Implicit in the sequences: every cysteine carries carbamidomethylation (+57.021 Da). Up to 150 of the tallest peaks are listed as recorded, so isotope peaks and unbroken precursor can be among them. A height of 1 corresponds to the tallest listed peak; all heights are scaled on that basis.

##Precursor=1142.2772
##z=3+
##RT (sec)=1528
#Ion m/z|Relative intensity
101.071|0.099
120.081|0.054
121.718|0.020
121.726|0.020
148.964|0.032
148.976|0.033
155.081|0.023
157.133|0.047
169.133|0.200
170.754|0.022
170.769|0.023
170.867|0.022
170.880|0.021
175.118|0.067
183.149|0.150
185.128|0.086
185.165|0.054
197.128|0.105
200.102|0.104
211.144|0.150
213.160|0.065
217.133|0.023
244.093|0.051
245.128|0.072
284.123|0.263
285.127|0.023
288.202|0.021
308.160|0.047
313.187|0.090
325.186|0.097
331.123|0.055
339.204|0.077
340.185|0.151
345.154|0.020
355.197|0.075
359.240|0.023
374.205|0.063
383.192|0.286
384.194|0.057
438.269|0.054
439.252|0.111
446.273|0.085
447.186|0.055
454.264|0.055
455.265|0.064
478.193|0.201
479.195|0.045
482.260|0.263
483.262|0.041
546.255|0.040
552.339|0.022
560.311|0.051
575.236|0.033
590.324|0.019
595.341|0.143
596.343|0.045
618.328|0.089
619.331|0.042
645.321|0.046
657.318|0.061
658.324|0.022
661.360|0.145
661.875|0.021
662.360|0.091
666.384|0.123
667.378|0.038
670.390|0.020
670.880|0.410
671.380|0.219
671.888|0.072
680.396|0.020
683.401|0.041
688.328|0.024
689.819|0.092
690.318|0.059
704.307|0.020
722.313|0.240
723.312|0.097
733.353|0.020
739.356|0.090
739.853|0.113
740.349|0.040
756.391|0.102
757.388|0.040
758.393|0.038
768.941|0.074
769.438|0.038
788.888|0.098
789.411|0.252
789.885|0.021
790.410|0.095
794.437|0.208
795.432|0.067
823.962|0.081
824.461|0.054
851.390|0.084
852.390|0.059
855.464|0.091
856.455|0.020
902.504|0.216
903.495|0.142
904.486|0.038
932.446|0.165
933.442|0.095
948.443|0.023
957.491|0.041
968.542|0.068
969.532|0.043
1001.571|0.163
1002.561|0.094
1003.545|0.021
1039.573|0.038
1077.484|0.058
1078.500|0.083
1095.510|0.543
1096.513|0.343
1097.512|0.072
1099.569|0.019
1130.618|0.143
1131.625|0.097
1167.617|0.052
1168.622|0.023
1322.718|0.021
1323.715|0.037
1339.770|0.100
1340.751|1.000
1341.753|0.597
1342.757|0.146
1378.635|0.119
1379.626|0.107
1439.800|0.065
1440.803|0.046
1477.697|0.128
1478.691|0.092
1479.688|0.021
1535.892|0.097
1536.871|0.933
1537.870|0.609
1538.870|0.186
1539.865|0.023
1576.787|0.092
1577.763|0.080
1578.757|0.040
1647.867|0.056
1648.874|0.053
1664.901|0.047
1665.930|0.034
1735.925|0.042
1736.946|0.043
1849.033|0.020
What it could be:
1. FSQDPFPLYPGEVVIAQPVPLQ[Deamidated]VIQTNSALR (confident)
Modifications: deamidation on Q22; Molecular formula: C159H246N38O46; Monoisotopic mass: 3423.8078 Da; Source protein: Major vault protein beta (mvpB, P54659); Residues: 96-126; Order not shown by the fragments: F1-D4, P7-L8, P10-E12, I15-Q17, P20-L21
Explained peaks: Q immonium (101.071) | F immonium (120.081) | internal PG (155.081) | internal IA-CO (157.133) | internal PV-CO (169.133) | y1 (175.118) | internal PL-CO (183.149) | internal IA (185.128) | internal VI-CO (185.165) | internal PV (197.128) | internal AQ (200.102) | internal PL (211.144) | internal VI (213.160) | internal PF-CO (217.133) | internal QD (244.093) | internal PF (245.128) | internal PGE (284.123) | internal PGE M+1 (285.127) | y2 (288.202) | internal IAQ (313.187) | internal QPV (325.186) | internal SQD (331.123) | internal PLQ[Deamidated] (340.185) | b3-H2O (345.154) | y3 (359.240) | internal PLY (374.205) | internal PGEV (383.192) | internal PGEV M+1 (384.194) | internal VPLQ[Deamidated] (439.252) | y4 (446.273) | internal YPGE (447.186) | internal PFPL (455.265) | b4 (478.193) | b4 M+1 (479.195) | internal PGEVV (482.260) | internal PGEVV M+1 (483.262) | internal PLQ[Deamidated]VI (552.339) | y5 (560.311) | b5 (575.236) | internal PGEVVI (595.341) | internal PGEVVI M+1 (596.343) | internal PFPLY (618.328) | internal PFPLY M+1 (619.331) | internal PLYPGE (657.318) | internal PLYPGE M+1 (658.324) | y6 (661.360) | y12-H2O^2 (661.875) | y6 M+1 (662.360) | y12^2 (670.880) | y12^2 M+1 (671.380) | internal PLQ[Deamidated]VIQ (680.396) | b6-H2O (704.307) | b6 (722.313) | b6 M+1 (723.312) | y14^2 (768.941) | y14^2 M+1 (769.438) | y7 (789.411) | y7 M+1 (790.410) | y15-H2O^2 (823.962) | y15-H2O^2 M+1 (824.461) | y8 (902.504) | b8 (932.446) | b8 M+1 (933.442) | y9 (1001.571) | b9-NH3 (1078.500) | b9 (1095.510) | b9 M+1 (1096.513) | b9 M+2 (1097.512) | y10 (1130.618) | y10 M+1 (1131.625) | y12-NH3 (1323.715) | y12 (1340.751) | y12 M+1 (1341.753) | y12 M+2 (1342.757) | b12 (1378.635) | b12 M+1 (1379.626) | y13 (1439.800) | y13 M+1 (1440.803) | b13 (1477.697) | b13 M+1 (1478.691) | b13 M+2 (1479.688) | y14 (1536.871) | y14 M+1 (1537.870) | y14 M+2 (1538.870) | y14 M+3 (1539.865) | y17 (1849.033)

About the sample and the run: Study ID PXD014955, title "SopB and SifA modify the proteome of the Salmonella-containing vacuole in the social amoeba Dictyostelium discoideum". The study covers Dictyostelium discoideum and Salmonella enterica subsp. enterica serovar Typhimurium str. 14028S. Experimental condition: fraction: gel slice 3. Digestion of the proteins employed trypsin. MS instrument: Q Exactive | fragmentation: HCD.